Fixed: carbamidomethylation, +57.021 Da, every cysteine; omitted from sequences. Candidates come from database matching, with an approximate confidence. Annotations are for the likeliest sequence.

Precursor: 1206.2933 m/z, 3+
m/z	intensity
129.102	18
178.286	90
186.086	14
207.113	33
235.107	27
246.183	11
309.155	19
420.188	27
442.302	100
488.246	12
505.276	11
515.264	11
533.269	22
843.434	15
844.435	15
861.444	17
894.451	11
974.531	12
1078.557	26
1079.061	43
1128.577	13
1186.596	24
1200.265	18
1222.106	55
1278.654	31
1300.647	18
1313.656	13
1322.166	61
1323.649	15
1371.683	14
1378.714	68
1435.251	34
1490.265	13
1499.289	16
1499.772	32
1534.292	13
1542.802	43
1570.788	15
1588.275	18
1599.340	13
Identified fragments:
129.102,y1-18
186.086,int GQ
207.113,a2
235.107,b2
246.183,y2
420.188,b4
442.302,y4
505.276,y9-18^2
515.264,b5-18
533.269,b5
843.434,b8-18
844.435,b8-18 M+1
861.444,b8
974.531,b9
1078.557,y19^2
1079.061,y19^2 M+1
1186.596,y21^2
1222.106,y22^2
1278.654,y23^2
1300.647,y11
1313.656,y24-17^2
1322.166,y24^2
1371.683,y12
1378.714,y25^2
1435.251,y26^2
1490.265,y27-18^2
1499.289,y27^2
1499.772,y13
1534.292,y28-17^2
1542.802,y28^2
1570.788,y14
1588.275,b29^2
1599.340,y29^2
Proposed peptide: SFGQLSQLLSIATDSKLQEAQACIEANRDPVVK
Assignment confidence: secure
Modified residues: only the fixed ones; Theoretical neutral mass: 3615.8567 Da; Precursor mass error: +0.4 ppm; Intensity explained: 83%; Bonds covered: 17 of 32; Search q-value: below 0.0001; From protein: Outer dynein arm-docking complex subunit 2 (Odad2, B2RY50); Residues whose order the peaks leave open: S1-F2, G3-Q4, T13-D14, S15-E19, C23-D29, P30-V31, V32-K33

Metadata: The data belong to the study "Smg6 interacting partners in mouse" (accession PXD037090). The material is from Mus musculus. Experimental condition: material: chromatoid body from testis; genotype: control (Smg6 floxed, Ngn3-Cre negative); extract: DDX4 immunoprecipitation (chromatoid body isolation). Digestion enzyme: trypsin. Acquisition: HCD on LTQ Orbitrap Elite.